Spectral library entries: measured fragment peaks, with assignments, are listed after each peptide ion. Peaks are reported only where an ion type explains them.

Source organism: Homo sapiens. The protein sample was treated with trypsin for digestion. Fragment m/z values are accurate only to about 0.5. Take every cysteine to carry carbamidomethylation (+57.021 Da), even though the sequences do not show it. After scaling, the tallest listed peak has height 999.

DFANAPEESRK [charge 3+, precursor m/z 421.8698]
129.09,999 (y1-18)
235.06,693 (a2)
120.02,413 (Imm-F)
373.19,398 (y6^2+ or b7^2+)
745.34,391 (y6 or b7)
147.10,331 (y1)
574.82,196 (y10^2+)
519.25,136 (y4 or b5)
648.33,124 (y5)
263.02,114 (b2)
390.20,102 (y3)
408.66,96 (y7^2+)
816.36,85 (y7)
303.11,81 (y2)
ID confidence: 0.99